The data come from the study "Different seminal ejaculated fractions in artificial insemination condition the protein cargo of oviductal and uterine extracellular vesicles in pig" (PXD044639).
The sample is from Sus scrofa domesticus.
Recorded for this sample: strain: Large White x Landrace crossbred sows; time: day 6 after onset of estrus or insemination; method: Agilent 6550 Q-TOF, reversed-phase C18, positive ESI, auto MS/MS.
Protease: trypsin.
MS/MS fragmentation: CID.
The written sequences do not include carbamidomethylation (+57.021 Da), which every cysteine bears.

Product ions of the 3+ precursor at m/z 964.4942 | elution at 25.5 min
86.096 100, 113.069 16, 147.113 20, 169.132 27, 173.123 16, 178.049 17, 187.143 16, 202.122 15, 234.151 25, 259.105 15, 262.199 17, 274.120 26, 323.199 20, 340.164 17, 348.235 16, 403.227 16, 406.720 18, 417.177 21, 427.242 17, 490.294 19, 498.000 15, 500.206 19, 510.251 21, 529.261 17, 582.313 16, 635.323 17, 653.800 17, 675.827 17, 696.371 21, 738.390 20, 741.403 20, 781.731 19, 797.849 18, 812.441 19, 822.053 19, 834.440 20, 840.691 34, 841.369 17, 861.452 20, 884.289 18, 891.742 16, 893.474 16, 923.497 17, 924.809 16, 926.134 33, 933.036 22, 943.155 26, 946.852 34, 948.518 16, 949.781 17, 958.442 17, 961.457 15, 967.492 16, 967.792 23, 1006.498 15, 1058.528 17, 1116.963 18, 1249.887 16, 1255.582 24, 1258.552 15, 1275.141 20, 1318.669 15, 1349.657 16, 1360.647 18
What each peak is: 147.113 is y1+, 834.440 is y7+, 1349.657 is y13+, 741.403 is b7+, 812.441 is b8+, 967.492 is y18-H2O++, 323.199 is b3-H2O+, 86.096 is Imm-L/I
Assignment: QLVSEAIAAGIFNDLGSGSNIDLCVISK [60%]